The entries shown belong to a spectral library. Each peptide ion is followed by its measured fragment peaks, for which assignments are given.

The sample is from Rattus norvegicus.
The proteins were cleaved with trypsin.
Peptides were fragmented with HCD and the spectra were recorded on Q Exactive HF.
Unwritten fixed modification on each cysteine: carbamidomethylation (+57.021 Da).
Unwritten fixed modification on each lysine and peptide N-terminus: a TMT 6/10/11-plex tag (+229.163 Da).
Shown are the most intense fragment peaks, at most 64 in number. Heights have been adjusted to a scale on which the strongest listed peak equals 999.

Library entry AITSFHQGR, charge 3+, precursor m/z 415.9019
110.0717	642	immonium H
112.0874	205	immonium R-NH3
115.0870	88	?
116.0710	114	?
120.0811	206	immonium F
136.0758	57	?
144.0766	58	?
158.0926	359	y1-NH3
159.0913	37	?
173.1484	38	?
175.1192	999	y1
175.1549	51	?
188.1582	39	?
230.1706	576	intact tag
232.1390	44	y2
248.1811	134	?
249.1328	59	y4²⁺
259.1406	194	?
263.1589	49	?
272.1366	78	?
301.2080	105	b1
330.1760	41	?
343.2532	94	?
344.2572	223	?
345.9759	58	?
347.2006	43	?
360.1991	132	y3
376.2757	151	?
386.2270	82	?
386.7369	443	?
387.2964	117	?
388.2530	82	?
394.2185	110	?
395.2317	238	?
399.2293	48	?
399.7253	71	?
408.2411	140	?
409.8876	38	?
414.2936	68	b2
418.2401	199	?
478.2841	47	?
487.2874	325	?
497.2599	119	y4
501.3394	59	?
515.3343	41	b3
527.3057	51	?
530.3244	50	?
545.3033	91	?
547.2814	40	?
557.3248	68	?
558.3246	610	?
563.3036	182	?
584.3663	53	b4-H2O
602.3784	98	b4
604.3196	213	?
615.3438	92	?
631.3845	75	?
641.3641	60	?
658.3737	63	?
659.3763	312	?
660.3181	114	?
674.3278	82	?
675.3561	319	?
676.3587	630	?
Estimated confidence: 99%

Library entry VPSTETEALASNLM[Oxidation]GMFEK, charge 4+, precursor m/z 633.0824
102.0555	422	immonium E
104.0535	250	immonium M
120.0812	999	immonium F
133.0866	101	?
136.0757	57	?
185.1288	48	?
213.0869	96	?
217.0427	147	?
217.0694	93	?
217.0841	60	?
230.1708	169	intact tag
231.0982	84	?
241.0821	62	?
243.1344	64	?
247.0759	50	?
251.1218	66	?
259.0927	133	?
279.1154	44	?
289.6784	41	?
315.1674	48	int(SNL)
329.2397	164	b1
350.2158	73	?
372.1746	42	?
376.2764	828	y1
394.1447	58	?
413.7285	109	?
414.7389	59	?
422.7352	58	?
447.3141	412	?
473.2567	91	?
478.2514	140	?
505.3203	302	y2
513.3260	50	b3
513.7734	51	?
522.7733	68	?
548.3613	391	?
586.3417	311	?
596.3637	60	b4-H2O
614.3723	105	b4
645.3790	194	?
652.3879	375	y3
663.3894	631	?
676.3932	43	?
699.4256	366	?
743.4137	225	b5
776.4302	109	?
777.4451	58	?
783.4314	52	y4
789.4687	75	?
794.4282	203	?
826.4545	108	b6-H2O
828.4691	343	?
840.4504	259	y5
841.4406	66	?
923.4807	82	?
941.4961	46	?
956.4957	47	?
957.2933	44	?
957.5117	762	?
959.5275	51	?
973.5073	69	b7
987.4837	65	y6
1044.5389	146	b8
1104.5757	232	?
Estimated confidence: 99%

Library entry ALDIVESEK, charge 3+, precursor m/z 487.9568
102.0554	121	immonium E
110.0717	258	?
120.0811	215	?
136.0759	40	?
161.1402	31	?
170.0813	229	?
173.1491	34	?
175.1189	71	?
175.1558	35	?
186.0873	39	?
189.0862	32	?
198.0761	295	?
199.0730	40	?
201.1228	33	?
217.1337	210	?
218.1999	41	?
219.1487	36	?
220.1504	49	?
221.1594	60	?
222.1576	60	?
229.1671	61	?
230.1703	553	intact tag
237.0872	170	?
245.1288	122	?
248.1816	120	?
255.0973	110	?
263.1385	42	?
301.2065	49	b1
322.1866	29	?
332.2352	40	?
333.2357	45	?
335.2406	48	?
343.2560	38	?
345.1993	40	?
352.1503	144	?
360.2368	95	?
375.2727	62	?
376.2758	999	y1
386.2576	40	?
402.2180	61	y5-NH3²⁺
432.2477	42	?
433.2975	53	?
436.2320	40	?
473.3309	52	?
475.3449	394	?
478.2758	133	?
505.3184	102	y2
528.3335	166	?
529.3190	661	b3
592.3515	216	y3
613.4198	33	?
614.4173	45	?
622.4141	203	?
636.3215	40	?
641.4163	147	?
642.4052	470	b4
703.3837	77	y4-H2O
719.4667	145	?
720.4794	57	?
721.3917	165	y4
741.4689	84	b5
742.4825	39	?
754.5012	58	?
776.4873	176	?
Estimated confidence: 99%